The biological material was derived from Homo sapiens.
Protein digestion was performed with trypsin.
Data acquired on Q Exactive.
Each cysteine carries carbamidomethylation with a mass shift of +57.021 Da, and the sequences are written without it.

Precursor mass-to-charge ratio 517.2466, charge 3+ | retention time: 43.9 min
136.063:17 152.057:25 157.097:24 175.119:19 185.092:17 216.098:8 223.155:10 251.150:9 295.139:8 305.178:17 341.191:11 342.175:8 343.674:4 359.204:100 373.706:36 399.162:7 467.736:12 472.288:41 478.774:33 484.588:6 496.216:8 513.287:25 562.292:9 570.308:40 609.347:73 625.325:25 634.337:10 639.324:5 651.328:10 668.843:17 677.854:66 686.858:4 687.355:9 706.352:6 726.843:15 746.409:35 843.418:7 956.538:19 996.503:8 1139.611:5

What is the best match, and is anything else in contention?
PSQNS[Phospho]PIHHIPSR
How sure: 99%

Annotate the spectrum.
[(175.119, "y1"), (359.204, "y3"), (472.288, "y4"), (609.347, "y5"), (305.178, "y5^2"), (746.409, "y6"), (373.706, "y6^2"), (956.538, "y8"), (478.774, "y8^2"), (726.843, "y12^2"), (185.092, "b2"), (341.191, "y3-H2O"), (342.175, "y3-NH3"), (513.287, "y9-H3PO4^2"), (1139.611, "y10-H3PO4"), (570.308, "y10-H3PO4^2"), (634.337, "y11-H3PO4^2"), (677.854, "y12-H3PO4^2"), (295.139, "b3-H2O"), (496.216, "b5-H3PO4"), (706.352, "b7-H3PO4"), (843.418, "b8-H3PO4"), (639.324, "b12-H3PO4^2"), (157.097, "a2"), (484.588, "parent-H3PO4^3"), (216.098, "SQ internal"), (223.155, "IH-CO internal"), (251.150, "IH internal")]